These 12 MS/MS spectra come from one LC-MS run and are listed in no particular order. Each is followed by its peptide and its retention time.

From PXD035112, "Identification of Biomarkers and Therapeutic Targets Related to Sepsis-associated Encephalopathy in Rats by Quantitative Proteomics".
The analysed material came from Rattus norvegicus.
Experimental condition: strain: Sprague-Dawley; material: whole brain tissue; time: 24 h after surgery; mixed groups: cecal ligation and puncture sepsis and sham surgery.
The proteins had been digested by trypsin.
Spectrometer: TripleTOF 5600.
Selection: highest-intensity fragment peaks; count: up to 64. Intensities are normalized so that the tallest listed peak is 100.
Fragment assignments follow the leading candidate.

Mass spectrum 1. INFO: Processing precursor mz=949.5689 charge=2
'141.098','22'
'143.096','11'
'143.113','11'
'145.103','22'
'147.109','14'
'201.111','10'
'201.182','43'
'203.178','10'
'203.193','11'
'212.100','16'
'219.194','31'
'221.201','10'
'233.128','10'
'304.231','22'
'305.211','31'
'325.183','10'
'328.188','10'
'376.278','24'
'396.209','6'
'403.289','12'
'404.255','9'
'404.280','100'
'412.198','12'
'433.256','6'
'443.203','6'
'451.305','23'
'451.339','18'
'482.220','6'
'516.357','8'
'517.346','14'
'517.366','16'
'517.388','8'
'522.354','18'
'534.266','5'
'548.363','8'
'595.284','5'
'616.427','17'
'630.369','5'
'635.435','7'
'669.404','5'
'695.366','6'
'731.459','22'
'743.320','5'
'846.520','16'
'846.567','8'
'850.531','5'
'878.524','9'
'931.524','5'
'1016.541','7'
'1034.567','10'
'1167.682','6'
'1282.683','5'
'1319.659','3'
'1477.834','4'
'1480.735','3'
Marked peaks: y2 = 522.354, y3 = 635.435, y5 = 846.520, y8 = 1167.682, y9 = 1282.683, b1 = 404.280, b2 = 517.366, b3 = 616.427, b4 = 731.459, b5 = 878.524, y11-NH3 = 1477.834, b7-H2O = 1034.567, a5 = 850.531, internal-IVD = 328.188, intact tag = 305.211
Proposed sequence: [+304.2054]-VIVDFSSPNIAK[+304.2054]
P(correct): 99%
Also possible: none in contention
Retention time: 35.4 min

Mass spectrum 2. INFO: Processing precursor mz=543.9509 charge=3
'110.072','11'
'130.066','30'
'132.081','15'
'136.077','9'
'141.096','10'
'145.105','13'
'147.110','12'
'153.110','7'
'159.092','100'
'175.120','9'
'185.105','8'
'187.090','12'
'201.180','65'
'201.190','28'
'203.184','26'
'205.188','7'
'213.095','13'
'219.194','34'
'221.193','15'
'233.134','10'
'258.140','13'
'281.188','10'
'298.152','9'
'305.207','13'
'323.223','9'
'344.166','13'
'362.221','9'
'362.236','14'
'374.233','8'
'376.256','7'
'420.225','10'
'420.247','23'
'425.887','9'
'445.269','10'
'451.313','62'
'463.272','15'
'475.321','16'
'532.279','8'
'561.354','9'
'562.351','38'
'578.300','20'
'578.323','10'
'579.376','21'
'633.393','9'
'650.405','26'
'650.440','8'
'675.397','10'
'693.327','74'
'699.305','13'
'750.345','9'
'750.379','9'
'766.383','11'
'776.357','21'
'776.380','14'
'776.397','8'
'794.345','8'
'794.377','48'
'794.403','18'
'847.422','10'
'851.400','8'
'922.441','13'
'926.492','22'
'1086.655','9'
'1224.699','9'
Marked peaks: y1 = 451.313, y2 = 579.376, y3 = 650.405, b1 = 362.236, b2 = 463.272, b3 = 578.300, b4 = 693.327, b5 = 794.377, y2-NH3 = 562.351, y3-NH3 = 633.393, b2-H2O = 445.269, b5-H2O = 776.380, a5 = 766.383, imm W = 159.092, intact tag = 305.207
Proposed sequence: [+304.2054]-GTDDTWAQK[+304.2054]
P(correct): 99%
Also possible: none in contention
Retention time: 9.6 min

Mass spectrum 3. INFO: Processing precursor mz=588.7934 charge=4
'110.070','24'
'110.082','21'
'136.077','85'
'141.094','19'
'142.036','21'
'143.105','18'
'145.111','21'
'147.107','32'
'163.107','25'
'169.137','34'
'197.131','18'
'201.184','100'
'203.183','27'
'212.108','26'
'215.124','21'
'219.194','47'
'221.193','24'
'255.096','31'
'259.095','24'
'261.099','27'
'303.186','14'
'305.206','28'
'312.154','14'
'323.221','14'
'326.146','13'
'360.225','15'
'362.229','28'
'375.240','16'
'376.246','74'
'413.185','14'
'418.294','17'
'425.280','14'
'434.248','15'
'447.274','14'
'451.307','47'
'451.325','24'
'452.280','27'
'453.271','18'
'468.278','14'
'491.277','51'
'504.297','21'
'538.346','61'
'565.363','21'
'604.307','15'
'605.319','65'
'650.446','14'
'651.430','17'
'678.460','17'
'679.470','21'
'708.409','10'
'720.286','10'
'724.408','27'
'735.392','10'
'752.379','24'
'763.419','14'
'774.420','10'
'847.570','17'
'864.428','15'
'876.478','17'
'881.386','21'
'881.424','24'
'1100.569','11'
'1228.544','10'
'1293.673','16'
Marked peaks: y1 = 451.325, y2 = 538.346, y3 = 651.430, b1 = 376.246, b2 = 491.277, b3 = 605.319, b4 = 752.379, b5 = 881.424, b8-H2O = 1228.544, internal-DPV = 312.154, imm Y = 136.077
Proposed sequence: [+304.2054]-ADNFEYSDPVDGSISK[+304.2054]
P(correct): 99%
Also possible: none in contention
Retention time: 25.0 min

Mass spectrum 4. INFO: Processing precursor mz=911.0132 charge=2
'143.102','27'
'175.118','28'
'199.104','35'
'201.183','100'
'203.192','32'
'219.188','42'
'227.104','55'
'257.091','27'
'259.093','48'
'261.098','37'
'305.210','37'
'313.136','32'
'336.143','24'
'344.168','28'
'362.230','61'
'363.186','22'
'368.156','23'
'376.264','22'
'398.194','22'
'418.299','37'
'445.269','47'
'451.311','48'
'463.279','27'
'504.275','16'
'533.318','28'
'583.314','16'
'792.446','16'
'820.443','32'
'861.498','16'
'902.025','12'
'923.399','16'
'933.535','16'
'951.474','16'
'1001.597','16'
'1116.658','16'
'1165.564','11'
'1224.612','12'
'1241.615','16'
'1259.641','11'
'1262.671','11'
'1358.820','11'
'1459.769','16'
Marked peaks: y1 = 175.118, y11 = 1259.641, y13 = 1459.769, b1 = 362.230, b2 = 463.279, b5 = 820.443, b6 = 933.535, b9 = 1262.671, b2-H2O = 445.269, intact tag = 305.210
Proposed sequence: [+304.2054]-GTVEELSNQILSAR
P(correct): 99%
Also possible: none in contention
Retention time: 44.5 min

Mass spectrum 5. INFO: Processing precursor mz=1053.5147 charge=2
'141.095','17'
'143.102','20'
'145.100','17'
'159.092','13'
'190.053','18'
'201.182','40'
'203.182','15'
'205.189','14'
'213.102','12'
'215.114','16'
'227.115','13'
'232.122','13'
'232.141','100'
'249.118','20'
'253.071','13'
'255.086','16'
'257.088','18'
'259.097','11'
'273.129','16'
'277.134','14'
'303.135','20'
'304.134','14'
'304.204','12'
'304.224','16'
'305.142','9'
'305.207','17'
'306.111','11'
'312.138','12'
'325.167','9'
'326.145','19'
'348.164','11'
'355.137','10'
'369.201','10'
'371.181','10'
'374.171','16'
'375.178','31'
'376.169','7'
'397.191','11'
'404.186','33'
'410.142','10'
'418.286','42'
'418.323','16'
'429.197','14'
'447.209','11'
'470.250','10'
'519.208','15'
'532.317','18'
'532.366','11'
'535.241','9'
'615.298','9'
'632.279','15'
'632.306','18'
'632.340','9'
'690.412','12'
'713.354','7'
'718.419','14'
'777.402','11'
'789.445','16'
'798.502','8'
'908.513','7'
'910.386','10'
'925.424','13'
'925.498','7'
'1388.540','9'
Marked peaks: y2 = 232.141, y4 = 404.186, y5 = 519.208, y6 = 632.306, y7²⁺ = 374.171, y8 = 910.386, b3 = 718.419, b4 = 789.445, y2-NH3 = 215.114, a3 = 690.412, imm W = 159.092
Proposed sequence: [+304.2054]-LNWAFEMYDLDGDGR
P(correct): 99%
Also possible: none in contention
Retention time: 64.7 min

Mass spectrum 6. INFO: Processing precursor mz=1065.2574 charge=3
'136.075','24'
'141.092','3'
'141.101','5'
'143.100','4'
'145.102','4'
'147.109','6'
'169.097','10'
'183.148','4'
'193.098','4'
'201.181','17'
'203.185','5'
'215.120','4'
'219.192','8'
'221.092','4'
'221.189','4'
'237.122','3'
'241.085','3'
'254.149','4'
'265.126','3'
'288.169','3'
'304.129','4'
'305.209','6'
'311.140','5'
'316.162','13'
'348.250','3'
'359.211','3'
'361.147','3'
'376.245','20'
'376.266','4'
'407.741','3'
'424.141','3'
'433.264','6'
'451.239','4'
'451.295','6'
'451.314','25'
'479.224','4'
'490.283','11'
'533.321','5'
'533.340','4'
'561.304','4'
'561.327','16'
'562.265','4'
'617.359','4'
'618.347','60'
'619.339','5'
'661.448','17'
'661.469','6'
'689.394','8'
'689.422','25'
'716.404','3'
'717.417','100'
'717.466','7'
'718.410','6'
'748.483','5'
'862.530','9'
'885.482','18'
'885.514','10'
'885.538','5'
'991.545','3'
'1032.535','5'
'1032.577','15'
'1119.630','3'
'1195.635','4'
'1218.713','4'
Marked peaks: y1 = 451.314, y3 = 661.448, y4 = 748.483, y6 = 862.530, y8 = 1119.630, y9 = 1218.713, b1 = 376.245, b2 = 433.264, b3 = 490.283, b4 = 561.327, b5 = 618.347, b6 = 717.417, b8 = 885.514, b9 = 1032.577, b10 = 1195.635, a1 = 348.250, a6 = 689.422, internal-PA-CO = 141.101, internal-PA = 169.097, internal-GY-CO = 193.098, internal-GY = 221.092, internal-GVP = 254.149, internal-FY = 311.140, internal-PAF = 316.162, internal-PAFY = 479.224, imm Y = 136.075, intact tag = 305.209
Proposed sequence: [+304.2054]-AGGAGVPAFYTSTGYGTLVQEGGSPIK[+304.2054]
P(correct): 99%
Also possible: none in contention
Retention time: 43.2 min

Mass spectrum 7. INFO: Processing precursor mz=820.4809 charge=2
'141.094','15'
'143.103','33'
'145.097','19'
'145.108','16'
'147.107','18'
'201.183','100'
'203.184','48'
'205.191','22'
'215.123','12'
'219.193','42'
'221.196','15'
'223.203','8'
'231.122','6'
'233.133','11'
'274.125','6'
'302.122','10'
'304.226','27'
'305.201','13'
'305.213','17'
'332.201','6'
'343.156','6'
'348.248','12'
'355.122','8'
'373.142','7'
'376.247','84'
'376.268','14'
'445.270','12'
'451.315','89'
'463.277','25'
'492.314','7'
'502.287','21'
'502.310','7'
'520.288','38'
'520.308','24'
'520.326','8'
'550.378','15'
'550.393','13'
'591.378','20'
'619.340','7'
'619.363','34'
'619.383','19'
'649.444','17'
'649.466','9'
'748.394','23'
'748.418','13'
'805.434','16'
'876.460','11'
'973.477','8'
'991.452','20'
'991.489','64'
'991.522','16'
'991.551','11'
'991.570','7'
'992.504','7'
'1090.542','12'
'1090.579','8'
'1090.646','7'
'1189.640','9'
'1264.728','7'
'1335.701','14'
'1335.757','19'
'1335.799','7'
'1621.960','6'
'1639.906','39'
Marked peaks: y1 = 451.315, y2 = 550.393, y3 = 649.444, y10 = 1264.728, b1 = 376.247, b2 = 463.277, b3 = 520.308, b4 = 619.363, b5 = 748.418, b6 = 805.434, b7 = 876.460, b8 = 991.489, b9 = 1090.579, b10 = 1189.640, b2-H2O = 445.270, b3-H2O = 502.287, b8-H2O = 973.477, a1 = 348.248, a3 = 492.314, a4 = 591.378, intact tag = 305.213
Proposed sequence: [+304.2054]-ASGVEGADVVK[+304.2054]
P(correct): 99%
Also possible: none in contention
Retention time: 9.8 min

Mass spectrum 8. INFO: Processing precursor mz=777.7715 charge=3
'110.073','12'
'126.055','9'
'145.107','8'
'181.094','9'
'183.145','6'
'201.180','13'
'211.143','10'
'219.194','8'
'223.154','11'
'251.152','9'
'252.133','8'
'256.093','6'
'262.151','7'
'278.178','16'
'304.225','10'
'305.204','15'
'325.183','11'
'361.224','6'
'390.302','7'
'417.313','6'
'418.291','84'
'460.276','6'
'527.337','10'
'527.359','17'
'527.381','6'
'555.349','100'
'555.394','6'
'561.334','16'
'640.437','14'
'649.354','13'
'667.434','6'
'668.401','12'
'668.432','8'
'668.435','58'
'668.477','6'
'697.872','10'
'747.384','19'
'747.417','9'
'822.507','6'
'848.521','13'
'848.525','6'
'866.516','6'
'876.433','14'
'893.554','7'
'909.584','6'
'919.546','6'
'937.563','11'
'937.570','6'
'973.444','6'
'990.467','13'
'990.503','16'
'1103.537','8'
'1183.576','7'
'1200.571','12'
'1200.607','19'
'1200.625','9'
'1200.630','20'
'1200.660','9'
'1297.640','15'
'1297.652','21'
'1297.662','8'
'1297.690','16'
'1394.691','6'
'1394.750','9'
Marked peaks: y2 = 262.151, y3 = 361.224, y5 = 561.334, y8 = 876.433, y9 = 990.503, y11 = 1200.625, y12 = 1297.662, y12²⁺ = 649.354, y13 = 1394.750, y13²⁺ = 697.872, b1 = 418.291, b2 = 555.349, b2²⁺ = 278.178, b3 = 668.435, b6 = 937.570, y9-NH3 = 973.444, y11-NH3 = 1183.576, b5-H2O = 848.525, a1 = 390.302, a2 = 527.359, a3 = 640.437, a6 = 909.584, internal-LP = 211.143, internal-PLN = 325.183, imm H = 110.073
Proposed sequence: [+304.2054]-LHLPTAPPPLNEGESLVSR
P(correct): 99%
Also possible: none in contention
Retention time: 38.4 min

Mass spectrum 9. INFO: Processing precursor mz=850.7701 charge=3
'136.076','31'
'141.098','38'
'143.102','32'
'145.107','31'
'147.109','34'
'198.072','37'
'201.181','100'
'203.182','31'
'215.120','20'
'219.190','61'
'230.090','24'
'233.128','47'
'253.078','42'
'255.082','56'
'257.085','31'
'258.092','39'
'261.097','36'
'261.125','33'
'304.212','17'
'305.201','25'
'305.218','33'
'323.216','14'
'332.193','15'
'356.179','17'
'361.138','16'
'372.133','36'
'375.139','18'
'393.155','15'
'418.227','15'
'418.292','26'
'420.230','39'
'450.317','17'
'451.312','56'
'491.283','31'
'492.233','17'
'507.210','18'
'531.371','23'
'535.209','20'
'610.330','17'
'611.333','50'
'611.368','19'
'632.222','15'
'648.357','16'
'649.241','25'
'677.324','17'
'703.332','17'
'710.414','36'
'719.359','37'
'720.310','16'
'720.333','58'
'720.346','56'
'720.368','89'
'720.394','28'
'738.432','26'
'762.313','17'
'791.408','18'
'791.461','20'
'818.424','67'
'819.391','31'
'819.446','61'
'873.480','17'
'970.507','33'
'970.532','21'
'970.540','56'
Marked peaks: y1 = 451.312, y3 = 710.414, y4 = 873.480, y5 = 970.532, b1 = 491.283, b3 = 720.368, b4 = 819.446, b3-NH3 = 703.332, imm Y = 136.076
Proposed sequence: [+304.2054]-WNDVPC[+57.0215]NYNLPYVC[+57.0215]K[+304.2054]
P(correct): 99%
Also possible: none in contention
Retention time: 41.8 min

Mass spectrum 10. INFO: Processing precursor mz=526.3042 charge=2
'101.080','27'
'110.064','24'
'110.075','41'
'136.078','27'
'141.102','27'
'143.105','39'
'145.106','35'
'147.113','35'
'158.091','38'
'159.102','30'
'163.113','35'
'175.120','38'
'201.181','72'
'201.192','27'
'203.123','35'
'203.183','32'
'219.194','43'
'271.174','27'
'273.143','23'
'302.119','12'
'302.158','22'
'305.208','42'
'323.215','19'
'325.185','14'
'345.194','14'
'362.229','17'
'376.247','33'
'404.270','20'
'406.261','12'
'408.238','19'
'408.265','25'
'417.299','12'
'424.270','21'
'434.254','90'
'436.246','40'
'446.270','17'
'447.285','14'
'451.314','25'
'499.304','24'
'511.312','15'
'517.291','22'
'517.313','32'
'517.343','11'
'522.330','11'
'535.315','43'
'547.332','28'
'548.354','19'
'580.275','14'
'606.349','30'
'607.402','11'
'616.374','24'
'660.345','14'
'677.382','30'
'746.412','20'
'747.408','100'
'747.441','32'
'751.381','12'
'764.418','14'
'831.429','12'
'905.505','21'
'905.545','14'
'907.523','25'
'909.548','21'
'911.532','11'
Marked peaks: y1 = 175.120, y4 = 446.270, y5 = 517.313, b1 = 406.261, b2 = 535.315, b3 = 606.349, b4 = 677.382, b5 = 764.418, y1-NH3 = 158.091, y2-NH3 = 271.174, y5-H2O = 499.304, b2-H2O = 517.291, b5-H2O = 746.412
Proposed sequence: [+304.2054]-TEAASLR
P(correct): 98%
Also possible: none in contention
Retention time: 11.1 min

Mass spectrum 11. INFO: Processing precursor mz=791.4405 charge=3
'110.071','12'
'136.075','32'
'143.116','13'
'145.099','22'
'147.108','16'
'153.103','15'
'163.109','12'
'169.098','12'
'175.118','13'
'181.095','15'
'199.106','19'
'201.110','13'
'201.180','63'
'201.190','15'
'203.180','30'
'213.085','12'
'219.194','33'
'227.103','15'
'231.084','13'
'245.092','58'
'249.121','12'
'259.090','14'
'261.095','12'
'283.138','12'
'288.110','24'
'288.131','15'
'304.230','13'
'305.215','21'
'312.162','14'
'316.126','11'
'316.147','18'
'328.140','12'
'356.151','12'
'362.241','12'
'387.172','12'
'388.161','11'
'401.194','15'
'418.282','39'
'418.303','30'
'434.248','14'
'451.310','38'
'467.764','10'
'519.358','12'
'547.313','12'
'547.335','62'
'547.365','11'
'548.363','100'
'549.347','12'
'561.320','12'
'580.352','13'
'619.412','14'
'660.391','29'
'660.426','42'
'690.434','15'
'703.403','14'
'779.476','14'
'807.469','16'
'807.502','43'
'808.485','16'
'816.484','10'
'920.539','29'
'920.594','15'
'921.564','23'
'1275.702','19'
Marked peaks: y1 = 451.310, y2 = 548.363, y3 = 619.412, y4 = 690.434, y6²⁺ = 467.764, b1 = 418.303, b2 = 547.335, b3 = 660.426, b4 = 807.502, b8 = 1275.702, imm Y = 136.075
Proposed sequence: [+304.2054]-LELFLPEEYPM[+15.9949]AAPK[+304.2054]
P(correct): 99%
Also possible: none in contention
Retention time: 60.6 min

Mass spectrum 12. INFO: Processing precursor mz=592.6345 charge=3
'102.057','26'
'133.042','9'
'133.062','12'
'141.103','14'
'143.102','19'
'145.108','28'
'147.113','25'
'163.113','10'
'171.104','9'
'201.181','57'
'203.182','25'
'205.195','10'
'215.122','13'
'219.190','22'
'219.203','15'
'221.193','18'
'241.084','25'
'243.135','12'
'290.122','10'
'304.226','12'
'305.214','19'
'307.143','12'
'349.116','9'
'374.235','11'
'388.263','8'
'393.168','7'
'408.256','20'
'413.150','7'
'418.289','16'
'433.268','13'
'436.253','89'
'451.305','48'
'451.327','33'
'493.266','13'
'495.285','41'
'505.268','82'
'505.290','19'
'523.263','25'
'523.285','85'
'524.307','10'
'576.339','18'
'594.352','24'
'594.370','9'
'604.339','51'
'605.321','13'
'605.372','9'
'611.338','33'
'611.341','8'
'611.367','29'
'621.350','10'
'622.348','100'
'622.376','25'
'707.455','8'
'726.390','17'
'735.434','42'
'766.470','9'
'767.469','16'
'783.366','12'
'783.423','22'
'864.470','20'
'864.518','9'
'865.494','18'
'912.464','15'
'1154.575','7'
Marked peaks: y1 = 451.327, y2 = 611.341, y3 = 726.390, y7 = 1154.575, b1 = 436.253, b2 = 523.285, b3 = 622.348, b4 = 735.434, b5 = 864.470, b2-H2O = 505.268, b3-H2O = 604.339, a1 = 408.256, a2 = 495.285, a3 = 594.352, internal-IE = 243.135, imm C(cam) = 133.042, intact tag = 305.214
Proposed sequence: [+304.2054]-MSVIEEGDC[+57.0215]K[+304.2054]
P(correct): 99%
Also possible: none in contention
Retention time: 18.4 min